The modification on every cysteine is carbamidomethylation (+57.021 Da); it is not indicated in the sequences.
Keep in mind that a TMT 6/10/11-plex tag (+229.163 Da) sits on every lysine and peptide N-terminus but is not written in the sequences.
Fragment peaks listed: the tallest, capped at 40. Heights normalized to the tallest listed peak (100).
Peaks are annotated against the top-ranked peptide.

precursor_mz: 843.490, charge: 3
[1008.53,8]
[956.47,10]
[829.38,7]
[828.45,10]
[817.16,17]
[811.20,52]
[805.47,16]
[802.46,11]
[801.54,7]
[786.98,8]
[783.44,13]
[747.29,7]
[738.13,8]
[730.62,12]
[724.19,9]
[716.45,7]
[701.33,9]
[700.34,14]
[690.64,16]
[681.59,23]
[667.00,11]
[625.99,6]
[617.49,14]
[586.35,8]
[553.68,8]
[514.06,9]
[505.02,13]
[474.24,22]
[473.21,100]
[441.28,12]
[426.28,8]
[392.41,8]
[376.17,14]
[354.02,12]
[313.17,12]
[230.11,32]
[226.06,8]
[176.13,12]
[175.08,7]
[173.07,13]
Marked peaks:
376.17: y1
473.21: y2
586.35: y3
700.34: y4
828.45: y5
956.47: y6
730.62: b8++
786.98: b9++
426.28: b2-H3PO4
783.44: b3-H3PO4
392.41: b3-H3PO4++
1008.53: b5-H3PO4
505.02: b5-H3PO4++
617.49: b7-H3PO4++
681.59: b8-H3PO4++
738.13: b9-H3PO4++
441.28: b3++ or b4-H3PO4++
811.20: precursor-H3PO4+++
474.24: y2 M+1
Putative IDs:
#1 T[Phospho]LKPQPQQLQQNLPK [99%]
PTMs: phosphorylation on T1
Formula: C102[13C]12H194N26[15N]3O32P
Calculated mass: 2527.4496 Da
Bond coverage: 7 of 14
From protein: Uncharacterized protein C11orf52 (C11orf52, Q96A22)
Residues: 30-44
Taxon: Homo sapiens

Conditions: The sample was taken from Homo sapiens. Recorded for this sample: material: liver biopsy; clinical group: chronic hepatitis C virus infection; treatment: before and after direct-acting antiviral therapy mixed in TMT plex. Measurements were performed with Orbitrap Fusion as the instrument. Fragment m/z values are accurate only to about 0.5.